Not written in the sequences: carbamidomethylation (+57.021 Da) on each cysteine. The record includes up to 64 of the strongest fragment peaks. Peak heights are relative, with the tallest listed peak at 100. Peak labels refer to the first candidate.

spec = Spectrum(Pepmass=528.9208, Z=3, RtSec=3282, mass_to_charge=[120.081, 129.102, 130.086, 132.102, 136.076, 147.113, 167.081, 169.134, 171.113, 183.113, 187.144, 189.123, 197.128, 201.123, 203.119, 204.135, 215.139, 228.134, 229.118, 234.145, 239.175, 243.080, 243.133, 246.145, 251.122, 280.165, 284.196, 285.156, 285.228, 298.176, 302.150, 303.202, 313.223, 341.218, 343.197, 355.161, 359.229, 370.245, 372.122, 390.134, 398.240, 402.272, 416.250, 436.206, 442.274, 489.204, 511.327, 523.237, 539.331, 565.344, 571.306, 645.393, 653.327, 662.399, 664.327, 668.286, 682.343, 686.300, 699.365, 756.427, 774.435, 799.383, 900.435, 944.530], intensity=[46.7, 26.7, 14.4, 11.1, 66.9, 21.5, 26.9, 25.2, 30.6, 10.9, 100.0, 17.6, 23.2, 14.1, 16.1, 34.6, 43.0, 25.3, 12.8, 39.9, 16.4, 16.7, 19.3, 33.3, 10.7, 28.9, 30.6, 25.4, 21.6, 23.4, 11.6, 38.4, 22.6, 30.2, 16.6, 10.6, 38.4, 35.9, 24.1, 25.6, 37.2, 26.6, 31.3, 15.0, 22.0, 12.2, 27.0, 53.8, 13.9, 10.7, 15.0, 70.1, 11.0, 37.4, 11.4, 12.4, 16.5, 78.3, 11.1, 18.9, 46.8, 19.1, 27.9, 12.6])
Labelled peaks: {"147.11": "y1", "234.15": "y2", "436.21": "y4", "523.24": "y5", "686.30": "y6", "799.38": "y7", "900.44": "y8", "390.13": "b3", "489.20": "b4", "129.10": "y1-H2O", "130.09": "y1-NH3", "668.29": "y6-H2O", "243.08": "b2-H2O", "372.12": "b3-H2O", "280.17": "int PVT-H2O", "298.18": "int PVT", "136.08": "imm(Y)"}
Proposed peptide: EMEVPVTIYSSDSK
Confidence in the match: 99%
Calculated monoisotopic mass: 1583.7389 Da; Share of listed intensity explained: 29%; Backbone bonds with an ion: 9 of 13; Protein: D-arabinitol 2-dehydrogenase (SMACR_06320, A0A8S8ZYX7); Position in protein: 50-63; Protein's organism: Sordaria macrospora; Precursor neutral mass: 1583.741 Da; Stretches of unproven order: E1-E3, P5-V6, S11-D12
Likely co-fragmented peptide: TIIENAGLEGSVVVGK (3+), giving y2 204.14, b2 215.14, y3 303.20, y4 402.27, b5 571.31, y7 645.39, b7 699.37, y8 774.44

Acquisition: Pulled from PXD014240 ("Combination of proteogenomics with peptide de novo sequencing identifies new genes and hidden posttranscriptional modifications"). Sample organism: Sordaria macrospora. The sample: strain: R19027 (wild type); genotype: wild type; genome: PRJNA391581; material: mycelium; time: 7 days; medium: BMM liquid medium; method: trypsin digestion, pH 8. Protein cleavage by trypsin.